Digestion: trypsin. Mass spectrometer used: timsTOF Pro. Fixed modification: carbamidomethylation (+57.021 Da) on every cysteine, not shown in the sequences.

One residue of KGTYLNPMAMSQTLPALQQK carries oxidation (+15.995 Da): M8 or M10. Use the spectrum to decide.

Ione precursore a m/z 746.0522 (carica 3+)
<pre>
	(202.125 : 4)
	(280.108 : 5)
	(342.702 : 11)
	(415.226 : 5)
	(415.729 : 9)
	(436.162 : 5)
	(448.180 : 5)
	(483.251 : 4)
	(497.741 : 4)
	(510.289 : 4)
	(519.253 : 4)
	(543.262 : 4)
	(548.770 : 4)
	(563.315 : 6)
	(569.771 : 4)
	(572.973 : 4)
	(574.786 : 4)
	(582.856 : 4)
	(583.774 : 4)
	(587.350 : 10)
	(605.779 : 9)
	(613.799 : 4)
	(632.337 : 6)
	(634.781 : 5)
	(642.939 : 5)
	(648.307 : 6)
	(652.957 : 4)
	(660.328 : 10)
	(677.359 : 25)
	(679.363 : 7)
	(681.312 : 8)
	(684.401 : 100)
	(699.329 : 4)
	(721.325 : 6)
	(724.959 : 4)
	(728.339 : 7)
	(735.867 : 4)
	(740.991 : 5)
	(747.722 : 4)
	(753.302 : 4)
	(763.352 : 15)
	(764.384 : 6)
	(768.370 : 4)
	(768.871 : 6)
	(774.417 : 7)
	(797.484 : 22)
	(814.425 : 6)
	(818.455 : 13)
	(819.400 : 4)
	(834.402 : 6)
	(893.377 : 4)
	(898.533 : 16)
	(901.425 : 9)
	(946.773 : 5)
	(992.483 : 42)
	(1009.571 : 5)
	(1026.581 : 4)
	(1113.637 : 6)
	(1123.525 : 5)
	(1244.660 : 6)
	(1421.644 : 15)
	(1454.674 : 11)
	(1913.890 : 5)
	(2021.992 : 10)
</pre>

The residue carrying it is M8: KGTYLNPM(ox)AMSQTLPALQQK. Agreement with b9 at 992.483 and y11 at 1244.660 is found for M8 but not for M10.

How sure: near certain
Labelled peaks: 342.70 is y6^2+; 563.32 is b5; 587.35 is y5; 605.78 is b11^2+; 660.33 is b6-NH3; 677.36 is b6; 684.40 is y6; 768.37 is b14-NH3^2+; 768.87 is b14-NH3^2+ isotope; 774.42 is b7; 797.48 is y7; 898.53 is y8; 992.48 is b9; 1009.57 is y9-NH3; 1026.58 is y9; 1123.53 is b10; 1244.66 is y11; 1421.64 is b13-H2O